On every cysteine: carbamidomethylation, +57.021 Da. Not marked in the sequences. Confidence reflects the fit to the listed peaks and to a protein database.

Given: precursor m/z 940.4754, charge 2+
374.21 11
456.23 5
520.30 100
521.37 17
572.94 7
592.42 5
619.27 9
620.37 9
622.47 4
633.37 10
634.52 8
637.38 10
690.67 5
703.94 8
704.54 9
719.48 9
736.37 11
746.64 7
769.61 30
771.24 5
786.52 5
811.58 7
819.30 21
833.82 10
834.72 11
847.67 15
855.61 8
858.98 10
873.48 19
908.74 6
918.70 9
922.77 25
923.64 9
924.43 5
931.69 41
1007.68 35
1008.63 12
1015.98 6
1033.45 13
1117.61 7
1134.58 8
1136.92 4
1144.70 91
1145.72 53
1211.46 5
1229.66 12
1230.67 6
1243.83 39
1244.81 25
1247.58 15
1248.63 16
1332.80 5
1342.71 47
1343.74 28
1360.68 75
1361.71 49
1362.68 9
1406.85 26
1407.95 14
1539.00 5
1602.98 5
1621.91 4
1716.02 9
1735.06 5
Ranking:
- ENVMYVHCTLLPYIK - firm
Calculated mass: 1878.9372 Da; Source protein: CTP synthase (pyrG, A6QIX1); Residues: 168-182; Residues the ladder does not order: E1-N2, P12-K15
Marked peaks: b4-H2O 456.23, y4 520.30, y4 isotope 521.37, y9^2 572.94, b5-H2O 619.27, b5-NH3 620.37, y10^2 622.47, y5 633.37, b5 637.38, y11^2 703.94, b6-NH3 719.48, b6 736.37, y6 746.64, y12^2 769.61, y13^2 819.30, y7 847.67, b7 873.48, prec-H2O^2 931.69, y8 1007.68, y8 isotope 1008.63, b8 1033.45, b9-NH3 1117.61, b9 1134.58, y9 1144.70, y9 isotope 1145.72, b10-H2O 1229.66, y10 1243.83, y10 isotope 1244.81, b10 1247.58, a11 1332.80, b11-H2O 1342.71, b11 1360.68, b11 isotope 1361.71, y11 1406.85, y11 isotope 1407.95

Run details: This sample is of Staphylococcus aureus subsp. aureus str. Newman origin. The sample: strain: Newman; material: cells; medium: chemically defined medium without methionine; treatment: methionine addition after methionine deprivation; dose: 10 mM methionine. Digestion was done with trypsin. Fragments were measured at unit resolution, so match them within 0.5 m/z.